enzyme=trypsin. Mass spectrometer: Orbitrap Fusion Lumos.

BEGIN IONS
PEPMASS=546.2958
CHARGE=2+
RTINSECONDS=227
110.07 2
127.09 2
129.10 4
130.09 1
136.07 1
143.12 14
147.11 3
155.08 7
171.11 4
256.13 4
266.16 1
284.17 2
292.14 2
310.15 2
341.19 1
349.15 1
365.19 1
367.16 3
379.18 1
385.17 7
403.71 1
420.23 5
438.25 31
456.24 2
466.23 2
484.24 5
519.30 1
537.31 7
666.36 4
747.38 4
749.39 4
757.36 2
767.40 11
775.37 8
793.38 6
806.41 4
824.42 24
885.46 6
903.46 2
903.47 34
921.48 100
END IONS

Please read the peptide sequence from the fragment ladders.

Converting the precursor at m/z 546.2958 (2+) to neutral mass gives 1090.577 Da.

Take water plus a proton (19.018) as the start and read the y series from the C-terminus:
y1 147.11: +128.09 = K
y2 284.17: +137.06 = H
y3 341.19: +57.02 = G
y4 438.25: +97.06 = P
y5 537.31: +99.06 = V
y6 666.36: +129.05 = E
y7 767.40: +101.04 = T
y8 824.42: +57.02 = G
y9 921.48: +97.06 = P
The last y ion falls 170.10 short of MH+, which corresponds to possibly A + V, or G + L/I (order not shown)

Sequence with mass gaps: [gap 170.10]PGTEVPGHK.

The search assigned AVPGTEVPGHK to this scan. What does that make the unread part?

170.10 = AV (calculated 170.106)
Calculated mass 1090.577 Da; observed 1090.577 Da.

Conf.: 99%
Fragment assignments: imm(H) 110.07, PG-CO internal 127.09, y1-H2O 129.10, y1-NH3 130.09, a2 143.12, y1 147.11, PG internal 155.08, b2 171.11, PGT internal 256.13, y2-H2O 266.16, y2 284.17, PGH internal 292.14, y3 341.19, PGTE internal 385.17, y8-H2O++ 403.71, y4-H2O 420.23, y4 438.25, PGTEV internal 484.24, y5 537.31, y6 666.36, y7-H2O 749.39, y7 767.40, y8-H2O 806.41, y8 824.42, y9-H2O 903.47, y9 921.48